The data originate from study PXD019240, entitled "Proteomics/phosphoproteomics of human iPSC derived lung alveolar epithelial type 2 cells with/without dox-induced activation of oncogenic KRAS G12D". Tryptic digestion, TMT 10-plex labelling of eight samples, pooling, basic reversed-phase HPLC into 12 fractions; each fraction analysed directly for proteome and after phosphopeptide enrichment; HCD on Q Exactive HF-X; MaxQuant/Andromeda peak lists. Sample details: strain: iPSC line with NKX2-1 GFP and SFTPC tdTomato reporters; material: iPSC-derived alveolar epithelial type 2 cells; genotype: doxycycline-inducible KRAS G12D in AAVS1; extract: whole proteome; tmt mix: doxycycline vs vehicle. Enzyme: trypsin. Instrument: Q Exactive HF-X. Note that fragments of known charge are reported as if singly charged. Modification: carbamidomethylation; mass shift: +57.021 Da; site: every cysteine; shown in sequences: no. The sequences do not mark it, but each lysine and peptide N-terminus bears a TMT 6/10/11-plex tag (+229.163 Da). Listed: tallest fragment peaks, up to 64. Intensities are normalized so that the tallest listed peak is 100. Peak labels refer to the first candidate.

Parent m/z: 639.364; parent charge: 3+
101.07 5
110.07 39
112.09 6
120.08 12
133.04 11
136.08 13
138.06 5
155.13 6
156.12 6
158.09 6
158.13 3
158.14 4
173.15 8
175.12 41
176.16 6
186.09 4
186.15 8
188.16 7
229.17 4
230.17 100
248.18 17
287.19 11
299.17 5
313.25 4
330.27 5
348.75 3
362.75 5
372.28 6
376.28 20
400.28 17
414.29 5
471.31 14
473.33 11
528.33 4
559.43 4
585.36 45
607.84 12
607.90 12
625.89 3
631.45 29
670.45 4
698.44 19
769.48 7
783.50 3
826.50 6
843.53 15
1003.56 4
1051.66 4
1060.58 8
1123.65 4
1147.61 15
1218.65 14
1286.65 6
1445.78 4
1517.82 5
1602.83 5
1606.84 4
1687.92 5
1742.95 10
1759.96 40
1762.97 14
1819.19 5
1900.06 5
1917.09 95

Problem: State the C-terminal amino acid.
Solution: R, that is, arginine.

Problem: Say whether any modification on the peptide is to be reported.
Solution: No reportable modification.

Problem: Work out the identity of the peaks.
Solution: 175.12: y1 +R | 631.45: y3 +KV | 843.53: y5 +PD | 1003.56: y6 +C | 1060.58: y7 +G | 1147.61: y8 +S | 1218.65: y9 +A | 1445.78: y11 +NL | 287.19: b1 +G | 400.28: b2 +L | 471.31: b3 +A | 585.36: b4 +N | 698.44: b5 +L | 769.48: b6 +A | 158.09: y1-NH3 | 826.50: y5-NH3 | 372.28: a2 | 670.45: a5 | 299.17: internal-LAN | 112.09: imm R-NH3 | 133.04: imm C(cam) | 230.17: cleaved tag

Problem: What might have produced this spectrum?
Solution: GLANLASGCPDKVR
Chance of being right: 99%